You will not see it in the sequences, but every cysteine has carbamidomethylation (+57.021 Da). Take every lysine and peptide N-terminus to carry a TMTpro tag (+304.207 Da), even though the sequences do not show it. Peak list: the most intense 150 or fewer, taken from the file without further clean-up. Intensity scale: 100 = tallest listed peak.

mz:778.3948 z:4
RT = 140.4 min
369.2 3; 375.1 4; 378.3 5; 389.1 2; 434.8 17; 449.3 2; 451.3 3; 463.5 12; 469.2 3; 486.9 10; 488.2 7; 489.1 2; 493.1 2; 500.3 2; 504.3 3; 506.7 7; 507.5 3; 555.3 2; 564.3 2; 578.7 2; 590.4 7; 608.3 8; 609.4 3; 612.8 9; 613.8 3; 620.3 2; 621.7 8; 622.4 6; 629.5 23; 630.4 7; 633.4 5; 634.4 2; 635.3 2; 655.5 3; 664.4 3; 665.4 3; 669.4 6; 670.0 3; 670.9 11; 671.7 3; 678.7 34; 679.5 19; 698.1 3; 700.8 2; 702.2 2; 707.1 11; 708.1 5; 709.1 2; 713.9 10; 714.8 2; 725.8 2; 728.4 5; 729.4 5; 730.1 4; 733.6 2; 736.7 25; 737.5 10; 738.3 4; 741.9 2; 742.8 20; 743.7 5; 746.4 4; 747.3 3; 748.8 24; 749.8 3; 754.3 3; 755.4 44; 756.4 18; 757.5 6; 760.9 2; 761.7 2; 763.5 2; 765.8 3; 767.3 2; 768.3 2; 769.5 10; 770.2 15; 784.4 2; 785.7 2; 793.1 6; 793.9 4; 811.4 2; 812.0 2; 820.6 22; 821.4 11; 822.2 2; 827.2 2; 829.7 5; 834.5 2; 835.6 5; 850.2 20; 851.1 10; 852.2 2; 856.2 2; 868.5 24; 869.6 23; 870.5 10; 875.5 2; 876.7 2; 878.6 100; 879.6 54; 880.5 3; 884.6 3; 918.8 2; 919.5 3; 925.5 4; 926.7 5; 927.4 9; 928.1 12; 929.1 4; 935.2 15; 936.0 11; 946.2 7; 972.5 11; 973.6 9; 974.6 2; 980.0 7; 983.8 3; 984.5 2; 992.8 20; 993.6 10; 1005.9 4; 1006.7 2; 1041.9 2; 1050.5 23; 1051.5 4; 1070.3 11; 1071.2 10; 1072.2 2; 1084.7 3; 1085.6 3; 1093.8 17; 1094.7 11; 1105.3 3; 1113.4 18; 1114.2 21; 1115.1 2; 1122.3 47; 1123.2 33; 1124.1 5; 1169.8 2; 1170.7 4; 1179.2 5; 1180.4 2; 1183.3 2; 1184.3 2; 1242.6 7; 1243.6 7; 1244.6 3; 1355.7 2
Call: DTSFLGSDDIGNIDVREPELEDLTR - 0.99
Modified residues: only the fixed ones; Molecular formula: C126[13C]7H213N33[15N]2O50; Theoretical neutral mass: 3109.5376 Da; Backbone bonds with an ion: 14 of 24; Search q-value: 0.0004; Protein match: E3 SUMO-protein ligase RanBP2 (RANBP2, P49792); Residues: 397-421; Taxon: Homo sapiens; Measured neutral mass: 3109.550 Da
Annotation: 486.9 y8++ | 504.3 y4+ | 590.4 b3-H2O+ | 608.3 b3+ | 609.4 b3+ 13C | 629.5 y10++ | 633.4 y5+ | 634.4 y5+ 13C | 678.7 b10++ or y11++ | 736.7 y12++ | 746.4 y6+ | 748.8 y20+++ | 755.4 b4+ | 756.4 b4+ 13C | 820.6 b13++ | 850.2 y14++ | 868.5 b5+ | 878.6 y15++ | 925.5 b6+ | 927.4 b15++ | 935.2 y16++ | 972.5 y8+ | 992.8 y17++ | 1070.3 b17++ | 1093.8 y19++ | 1122.3 y20++ | 1242.6 b9+ | 1243.6 b9+ 13C

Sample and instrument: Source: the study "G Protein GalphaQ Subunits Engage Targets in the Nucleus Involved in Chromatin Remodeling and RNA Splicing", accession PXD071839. Sample species: Homo sapiens. Digestion protease: trypsin. MS/MS on Orbitrap Fusion, fragmentation by CID. Fragment m/z values are accurate only to about 0.5.